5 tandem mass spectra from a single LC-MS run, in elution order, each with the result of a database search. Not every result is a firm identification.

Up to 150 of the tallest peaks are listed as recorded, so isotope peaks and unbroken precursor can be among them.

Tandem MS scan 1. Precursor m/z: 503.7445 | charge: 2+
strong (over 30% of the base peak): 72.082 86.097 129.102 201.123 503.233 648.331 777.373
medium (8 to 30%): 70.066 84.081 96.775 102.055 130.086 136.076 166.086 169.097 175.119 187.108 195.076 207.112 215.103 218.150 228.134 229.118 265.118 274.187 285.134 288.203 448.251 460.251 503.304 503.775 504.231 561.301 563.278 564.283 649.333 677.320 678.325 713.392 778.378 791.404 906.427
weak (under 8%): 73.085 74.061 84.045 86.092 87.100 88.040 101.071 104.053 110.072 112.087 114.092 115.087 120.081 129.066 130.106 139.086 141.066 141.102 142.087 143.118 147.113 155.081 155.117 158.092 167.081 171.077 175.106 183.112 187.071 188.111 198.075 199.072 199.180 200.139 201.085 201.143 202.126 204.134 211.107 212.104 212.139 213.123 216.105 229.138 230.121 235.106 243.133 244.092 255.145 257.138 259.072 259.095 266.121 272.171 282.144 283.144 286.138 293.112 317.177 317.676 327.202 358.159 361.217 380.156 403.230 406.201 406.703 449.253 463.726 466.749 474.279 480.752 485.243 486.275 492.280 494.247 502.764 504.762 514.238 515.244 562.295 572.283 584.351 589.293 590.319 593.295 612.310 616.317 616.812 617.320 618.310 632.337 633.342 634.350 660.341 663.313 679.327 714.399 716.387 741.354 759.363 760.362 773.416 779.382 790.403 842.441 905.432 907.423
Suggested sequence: DLESTGEVR picked at isotope +1 (fairly high, 90%)
Interpreted peaks:
72.082  imm. V
73.085  imm. V isotope
74.061  imm. T
84.045  imm. E-H2O
86.097  imm. L/I
87.100  imm. L/I isotope
88.040  a1
102.055  imm. E
112.087  imm. R-NH3
158.092  y1-NH3
175.119  y1
187.071  internal-GE
201.123  a2
202.126  a2 isotope
211.107  b2-H2O
229.118  b2
230.121  b2 isotope
243.133  internal-LE
274.187  y2
286.138  internal-GEV
358.159  b3
403.230  y3
460.251  y4
561.301  y5
648.331  y6
649.333  y6 isotope
759.363  y7-H2O
760.362  y7-H2O isotope
777.373  y7
778.378  y7 isotope
779.382  y7 2nd isotope

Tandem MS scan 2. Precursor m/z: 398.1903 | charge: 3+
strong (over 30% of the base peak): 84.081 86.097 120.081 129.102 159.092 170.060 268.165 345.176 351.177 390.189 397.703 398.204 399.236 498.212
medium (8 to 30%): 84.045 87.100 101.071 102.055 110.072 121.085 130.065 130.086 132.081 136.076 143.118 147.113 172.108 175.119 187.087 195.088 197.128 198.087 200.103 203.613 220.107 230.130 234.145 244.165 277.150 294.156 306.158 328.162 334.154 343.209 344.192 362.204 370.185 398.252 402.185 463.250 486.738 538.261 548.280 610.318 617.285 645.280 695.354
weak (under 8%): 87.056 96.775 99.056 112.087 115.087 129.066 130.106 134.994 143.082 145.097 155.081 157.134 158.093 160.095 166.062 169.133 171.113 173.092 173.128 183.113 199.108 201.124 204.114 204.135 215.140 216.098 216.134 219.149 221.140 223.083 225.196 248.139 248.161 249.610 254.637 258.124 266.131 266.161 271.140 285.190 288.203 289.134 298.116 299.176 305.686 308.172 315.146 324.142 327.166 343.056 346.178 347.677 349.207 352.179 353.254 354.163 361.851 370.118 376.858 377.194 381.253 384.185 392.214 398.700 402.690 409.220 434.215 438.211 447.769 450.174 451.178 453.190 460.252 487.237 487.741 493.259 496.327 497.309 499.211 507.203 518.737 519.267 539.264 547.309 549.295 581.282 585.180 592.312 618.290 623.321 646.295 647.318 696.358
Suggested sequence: (+57.02)-VHGM(+15.99)FWQSK (medium, 70%); alternatively VH(+57.02)GM(+15.99)FWQSK (very low, 5%); alternatively something else (very low, 25%)
Too few site-determining ions to place the modification firmly.
Interpreted peaks for the first candidate:
84.045  imm. Q-NH3
84.081  imm. K-NH3
101.071  imm. Q
110.072  imm. H
120.081  imm. F
121.085  imm. F isotope
129.102  a1
130.086  y1-NH3
130.106  a1 isotope
147.113  y1
159.092  imm. W
160.095  imm. W isotope
173.092  y3-NH3(2+)
195.088  internal-HG
198.087  internal-QS-H2O
216.098  internal-QS
216.134  y2-H2O
234.145  y2
249.610  b4(2+)
266.131  y4-NH3(2+)
266.161  a2
294.156  b2
306.158  internal-FW-CO
315.146  internal-WQ
334.154  internal-FW
344.192  y3-H2O
345.176  y3-NH3
346.178  y3-NH3 isotope
351.177  b3
352.179  b3 isotope
362.204  y3
376.858  precursor-CH4SO(3+)
377.194  precursor-CH4SO(3+) isotope
434.215  b4-CH4SO
486.738  y8-CH4SO(2+)
487.237  y8-CH4SO(2+) isotope
487.741  y8-CH4SO(2+) 2nd isotope
498.212  b4
499.211  b4 isotope
518.737  y8(2+)
548.280  y4
581.282  b5-CH4SO
617.285  a5
618.290  a5 isotope
645.280  b5
695.354  y5
696.358  y5 isotope

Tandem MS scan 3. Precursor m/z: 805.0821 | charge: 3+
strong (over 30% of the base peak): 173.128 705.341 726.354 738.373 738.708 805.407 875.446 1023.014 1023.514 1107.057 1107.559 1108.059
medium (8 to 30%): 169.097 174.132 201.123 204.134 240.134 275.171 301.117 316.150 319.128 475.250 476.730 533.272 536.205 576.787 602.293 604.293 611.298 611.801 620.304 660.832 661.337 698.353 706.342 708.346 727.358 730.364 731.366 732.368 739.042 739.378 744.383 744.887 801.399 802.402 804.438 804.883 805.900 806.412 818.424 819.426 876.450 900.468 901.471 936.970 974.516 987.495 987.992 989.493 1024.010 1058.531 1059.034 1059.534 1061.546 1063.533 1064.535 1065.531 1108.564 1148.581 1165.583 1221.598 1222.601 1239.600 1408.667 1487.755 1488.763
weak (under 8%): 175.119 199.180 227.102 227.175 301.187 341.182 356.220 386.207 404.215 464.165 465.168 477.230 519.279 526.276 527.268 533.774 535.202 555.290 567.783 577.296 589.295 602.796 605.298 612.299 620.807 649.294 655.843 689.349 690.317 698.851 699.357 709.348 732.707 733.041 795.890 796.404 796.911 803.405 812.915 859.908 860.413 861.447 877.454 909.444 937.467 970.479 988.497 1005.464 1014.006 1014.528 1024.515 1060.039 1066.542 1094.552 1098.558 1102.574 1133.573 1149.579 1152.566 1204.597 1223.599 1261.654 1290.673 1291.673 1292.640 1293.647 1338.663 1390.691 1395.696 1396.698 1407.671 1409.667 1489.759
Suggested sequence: not identified

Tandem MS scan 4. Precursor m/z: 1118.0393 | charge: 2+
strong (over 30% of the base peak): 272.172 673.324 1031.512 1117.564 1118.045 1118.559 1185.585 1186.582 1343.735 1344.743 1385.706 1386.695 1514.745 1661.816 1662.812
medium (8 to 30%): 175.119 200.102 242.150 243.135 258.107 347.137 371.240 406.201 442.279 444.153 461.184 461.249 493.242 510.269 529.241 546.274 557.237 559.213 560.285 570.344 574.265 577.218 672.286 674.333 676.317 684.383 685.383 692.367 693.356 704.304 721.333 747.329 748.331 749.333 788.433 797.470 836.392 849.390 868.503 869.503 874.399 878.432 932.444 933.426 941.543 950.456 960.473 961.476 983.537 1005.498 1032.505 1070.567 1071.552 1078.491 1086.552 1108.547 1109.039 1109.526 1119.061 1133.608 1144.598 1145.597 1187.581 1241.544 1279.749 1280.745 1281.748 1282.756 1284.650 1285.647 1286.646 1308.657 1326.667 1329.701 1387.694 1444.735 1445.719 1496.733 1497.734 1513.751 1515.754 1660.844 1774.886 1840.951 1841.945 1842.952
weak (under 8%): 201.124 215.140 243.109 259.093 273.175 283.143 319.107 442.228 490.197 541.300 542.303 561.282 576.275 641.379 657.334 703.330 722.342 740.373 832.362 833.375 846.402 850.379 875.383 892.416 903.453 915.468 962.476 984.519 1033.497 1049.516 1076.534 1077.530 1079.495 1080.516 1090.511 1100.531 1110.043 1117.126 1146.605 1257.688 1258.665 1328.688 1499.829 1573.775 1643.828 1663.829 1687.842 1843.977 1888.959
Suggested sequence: AAGM(+15.99)NLFQ(+0.98)TVDSDALNQAVPR (high, 98%)
Interpreted peaks:
175.119  y1
200.102  b3
201.124  internal-TV
243.109  internal-NQ
272.172  y2
273.175  y2 isotope
283.143  b4-CH4SO
319.107  internal-GM(+15.99)N
347.137  b4
371.240  y3
442.279  y4
444.153  b5-NH3
461.184  b5
510.269  b6-CH4SO
546.274  a6
557.237  b6-NH3
570.344  y5
574.265  b6
657.334  b7-CH4SO
684.383  y6
685.383  y6 isotope
693.356  y13(2+)
703.330  b7-H2O
704.304  b7-NH3
721.333  b7
722.342  b7 isotope
797.470  y7
832.362  b8-H2O
850.379  b8
868.503  y8
869.503  y8 isotope
933.426  b9-H2O
983.537  y9
1070.567  y10
1109.526  precursor-NH3(2+)
1118.045  precursor(2+)
1185.585  y11
1186.582  y11 isotope
1187.581  y11 2nd isotope
1284.650  y12
1285.647  y12 isotope
1286.646  y12 2nd isotope
1385.706  y13
1496.733  y14-H2O
1497.734  y14-H2O isotope
1514.745  y14
1515.754  y14 isotope
1643.828  y15-H2O
1661.816  y15
1662.812  y15 isotope
1663.829  y15 2nd isotope
1774.886  y16
1888.959  y17

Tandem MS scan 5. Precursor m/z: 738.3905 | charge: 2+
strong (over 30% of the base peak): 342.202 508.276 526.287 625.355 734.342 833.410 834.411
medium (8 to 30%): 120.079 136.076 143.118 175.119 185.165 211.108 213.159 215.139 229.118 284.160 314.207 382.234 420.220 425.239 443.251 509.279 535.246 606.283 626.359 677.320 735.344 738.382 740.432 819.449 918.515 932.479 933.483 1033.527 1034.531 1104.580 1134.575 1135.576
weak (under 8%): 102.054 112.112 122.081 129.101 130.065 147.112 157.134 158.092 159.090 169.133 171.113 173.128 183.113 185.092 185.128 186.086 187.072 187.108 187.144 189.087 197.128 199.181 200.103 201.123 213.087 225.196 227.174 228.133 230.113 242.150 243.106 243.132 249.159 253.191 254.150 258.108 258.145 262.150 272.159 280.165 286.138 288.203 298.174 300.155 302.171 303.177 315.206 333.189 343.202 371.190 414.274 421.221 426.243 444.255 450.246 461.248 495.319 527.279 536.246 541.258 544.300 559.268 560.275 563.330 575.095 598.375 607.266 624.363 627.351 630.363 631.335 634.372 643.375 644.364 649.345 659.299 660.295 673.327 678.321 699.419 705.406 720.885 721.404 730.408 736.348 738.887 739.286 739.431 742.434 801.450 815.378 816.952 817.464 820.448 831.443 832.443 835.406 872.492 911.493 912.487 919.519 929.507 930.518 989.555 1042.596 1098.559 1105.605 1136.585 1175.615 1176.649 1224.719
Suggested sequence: (+42.01)-SVITTVVGAADSASR (fairly high, 90%)
Interpreted peaks:
102.054  a1
158.092  y1-NH3
175.119  y1
185.165  internal-VI-CO
187.072  internal-AD
187.144  internal-IT-CO
197.128  internal-IT-H2O
200.103  internal-GAA
201.123  a2
211.108  b2-H2O
213.159  internal-VI
215.139  internal-IT
228.133  internal-VGA
229.118  b2
258.108  internal-AAD
262.150  y2
284.160  internal-TTV-H2O
302.171  internal-TTV
314.207  a3
333.189  y3
342.202  b3
343.202  b3 isotope
420.220  y4
421.221  y4 isotope
425.239  b4-H2O
426.243  b4-H2O isotope
443.251  b4
444.255  b4 isotope
526.287  b5-H2O
535.246  y5
536.246  y5 isotope
544.300  b5
606.283  y6
625.355  b6-H2O
626.359  b6-H2O isotope
677.320  y7
678.321  y7 isotope
734.342  y8
735.344  y8 isotope
736.348  y8 2nd isotope
742.434  b7
833.410  y9
834.411  y9 isotope
932.479  y10
933.483  y10 isotope
1033.527  y11
1034.531  y11 isotope
1134.575  y12
1135.576  y12 isotope
1136.585  y12 2nd isotope

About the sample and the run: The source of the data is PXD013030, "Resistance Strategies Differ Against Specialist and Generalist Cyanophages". Sample details: organism: Synechococcus; treatment: cyanophage infection. Protease: trypsin. Instrument used: Q Exactive. Fragmentation used: HCD.